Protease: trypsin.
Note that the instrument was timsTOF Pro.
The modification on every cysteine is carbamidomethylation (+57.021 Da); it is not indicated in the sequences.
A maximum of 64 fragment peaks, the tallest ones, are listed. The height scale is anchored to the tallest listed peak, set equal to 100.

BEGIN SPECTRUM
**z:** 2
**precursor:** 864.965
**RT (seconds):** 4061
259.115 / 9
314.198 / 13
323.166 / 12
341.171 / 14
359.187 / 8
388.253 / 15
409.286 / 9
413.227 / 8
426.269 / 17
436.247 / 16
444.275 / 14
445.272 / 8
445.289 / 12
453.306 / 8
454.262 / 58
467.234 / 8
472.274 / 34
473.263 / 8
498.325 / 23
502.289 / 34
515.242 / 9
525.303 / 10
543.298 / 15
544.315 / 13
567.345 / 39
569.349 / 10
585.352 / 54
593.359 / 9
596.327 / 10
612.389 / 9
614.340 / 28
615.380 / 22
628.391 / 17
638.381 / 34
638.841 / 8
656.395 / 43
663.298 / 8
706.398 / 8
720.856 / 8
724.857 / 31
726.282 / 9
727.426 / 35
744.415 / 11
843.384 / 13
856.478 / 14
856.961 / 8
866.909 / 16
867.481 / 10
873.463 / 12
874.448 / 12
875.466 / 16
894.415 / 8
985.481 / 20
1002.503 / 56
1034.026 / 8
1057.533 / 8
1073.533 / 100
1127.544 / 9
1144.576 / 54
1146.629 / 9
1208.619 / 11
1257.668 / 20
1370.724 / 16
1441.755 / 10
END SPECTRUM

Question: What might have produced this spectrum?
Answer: SAISLLAAEEEINQLK (confident, 99%)

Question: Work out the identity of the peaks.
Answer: {"y9": 1073.533, "b5-H2O": 454.262, "y8": 1002.503, "y10": 1144.576, "b6": 585.352, "b7": 656.395, "b6-H2O": 567.345, "b8": 727.426, "b7-H2O": 638.381, "y4": 502.289, "b5": 472.274, "y5": 615.380, "y8-NH3": 985.481, "y11": 1257.668, "y12": 1370.724, "y3": 388.253, "b9": 856.478, "y7": 873.463, "y6": 744.415, "y10-NH3": 1127.544, "b4": 359.187}

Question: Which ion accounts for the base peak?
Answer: For m/z 1073.533, the assignment is y9: the last 9 residues (AEEEINQLK), charge 1+.

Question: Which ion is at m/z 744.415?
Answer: Identity of m/z 744.415: y6 - the last 6 residues (EINQLK), charge 1+.

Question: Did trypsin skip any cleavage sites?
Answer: No.